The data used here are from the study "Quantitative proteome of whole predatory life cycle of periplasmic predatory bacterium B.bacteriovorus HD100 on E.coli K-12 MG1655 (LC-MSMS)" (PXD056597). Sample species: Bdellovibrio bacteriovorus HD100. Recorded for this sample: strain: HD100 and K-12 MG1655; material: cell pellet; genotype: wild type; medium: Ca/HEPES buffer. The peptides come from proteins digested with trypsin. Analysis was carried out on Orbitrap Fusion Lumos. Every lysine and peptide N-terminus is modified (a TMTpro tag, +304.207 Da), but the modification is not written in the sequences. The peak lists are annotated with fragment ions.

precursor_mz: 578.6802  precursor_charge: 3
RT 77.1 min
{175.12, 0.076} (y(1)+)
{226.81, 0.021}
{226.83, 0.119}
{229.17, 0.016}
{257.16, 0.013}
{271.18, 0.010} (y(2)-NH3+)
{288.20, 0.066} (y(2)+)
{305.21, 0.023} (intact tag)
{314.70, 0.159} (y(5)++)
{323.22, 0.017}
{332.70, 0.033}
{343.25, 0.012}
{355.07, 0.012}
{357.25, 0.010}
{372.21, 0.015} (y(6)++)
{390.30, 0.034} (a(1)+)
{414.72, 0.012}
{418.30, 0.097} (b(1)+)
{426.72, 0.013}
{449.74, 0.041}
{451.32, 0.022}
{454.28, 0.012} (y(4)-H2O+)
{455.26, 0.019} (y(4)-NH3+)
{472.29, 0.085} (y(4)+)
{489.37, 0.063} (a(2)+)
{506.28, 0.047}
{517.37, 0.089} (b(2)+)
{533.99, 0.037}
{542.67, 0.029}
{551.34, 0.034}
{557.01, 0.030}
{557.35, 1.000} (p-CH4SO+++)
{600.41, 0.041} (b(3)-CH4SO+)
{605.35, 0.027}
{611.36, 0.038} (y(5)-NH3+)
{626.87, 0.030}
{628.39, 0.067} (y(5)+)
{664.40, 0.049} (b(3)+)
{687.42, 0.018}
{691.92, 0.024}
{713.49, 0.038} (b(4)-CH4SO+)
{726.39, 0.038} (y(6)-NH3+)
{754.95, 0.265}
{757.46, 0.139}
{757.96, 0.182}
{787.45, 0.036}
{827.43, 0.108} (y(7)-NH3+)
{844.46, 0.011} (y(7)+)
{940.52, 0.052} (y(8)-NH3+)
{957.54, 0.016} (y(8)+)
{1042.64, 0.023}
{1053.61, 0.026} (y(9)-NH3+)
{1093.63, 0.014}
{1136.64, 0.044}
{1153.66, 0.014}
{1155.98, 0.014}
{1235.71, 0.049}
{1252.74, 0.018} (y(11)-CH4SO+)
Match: IVM(ox)LLTDRPSIR - 0.99
PTMs: oxidation on M3
Formula: C70[13C]7H137N19[15N]2O21S
Calculated mass: 1733.0194 Da
Precursor error: -0.4 ppm
Matched intensity: 62%
Cleavages seen: 10 of 11
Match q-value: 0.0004
From protein: Lysine--tRNA ligase (lysS, Q6MKP9)
Residues: 481-492
Protein's organism: Bdellovibrio bacteriovorus
Neutral mass: 1733.019 Da
Residues the ladder does not order: P9-S10